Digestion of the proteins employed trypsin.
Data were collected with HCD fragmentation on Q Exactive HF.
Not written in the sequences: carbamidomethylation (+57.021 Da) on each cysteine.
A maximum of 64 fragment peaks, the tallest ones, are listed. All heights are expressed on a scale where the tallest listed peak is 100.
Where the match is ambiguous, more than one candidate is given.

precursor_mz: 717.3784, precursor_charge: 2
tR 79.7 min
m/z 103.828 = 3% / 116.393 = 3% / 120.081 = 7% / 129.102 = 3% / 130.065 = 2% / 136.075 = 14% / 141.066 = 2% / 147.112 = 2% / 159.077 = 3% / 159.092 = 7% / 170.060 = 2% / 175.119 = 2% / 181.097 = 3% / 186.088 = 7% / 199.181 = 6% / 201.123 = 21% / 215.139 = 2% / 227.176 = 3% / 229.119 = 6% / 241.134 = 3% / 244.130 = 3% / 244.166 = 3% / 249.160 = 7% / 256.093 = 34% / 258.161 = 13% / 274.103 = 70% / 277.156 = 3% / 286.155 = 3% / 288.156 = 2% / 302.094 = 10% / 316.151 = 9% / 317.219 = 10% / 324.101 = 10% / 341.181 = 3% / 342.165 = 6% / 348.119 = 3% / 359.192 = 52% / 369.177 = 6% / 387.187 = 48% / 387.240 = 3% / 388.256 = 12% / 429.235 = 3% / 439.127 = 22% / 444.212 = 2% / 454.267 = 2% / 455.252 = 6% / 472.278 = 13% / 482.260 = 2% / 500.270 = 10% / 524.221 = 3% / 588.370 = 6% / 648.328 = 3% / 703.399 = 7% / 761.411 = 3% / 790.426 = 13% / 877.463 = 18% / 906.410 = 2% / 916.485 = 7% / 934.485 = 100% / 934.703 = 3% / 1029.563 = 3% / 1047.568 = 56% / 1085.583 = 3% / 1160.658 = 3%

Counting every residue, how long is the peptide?
Number of residues: 15.

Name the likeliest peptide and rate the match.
{"ASDILGSSDSLAGLK": "99%"}

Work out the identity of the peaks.
129.102 is y1-H2O; 141.066 is b2-H2O; 147.112 is y1; 159.077 is b2; 199.181 is int IL-CO; 201.123 is int SL; 227.176 is int IL; 229.119 is int DI; 256.093 is b3-H2O; 274.103 is b3; 316.151 is int SDI; 317.219 is y3; 359.192 is a4; 369.177 is b4-H2O; 387.187 is b4; 388.256 is y4; 429.235 is int SDIL; 472.278 is a5; 482.260 is b5-H2O; 500.270 is b5; 588.370 is y6; 703.399 is y7; 790.426 is y8; 877.463 is y9; 934.485 is y10; 1029.563 is y11-H2O; 1047.568 is y11; 1160.658 is y12

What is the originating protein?
Flagellar protein FliL (fliL, A0A0A7RFM9, Liquorilactobacillus hordei), residues 123 to 137.

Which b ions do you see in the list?
b2, b3, b4 and b5.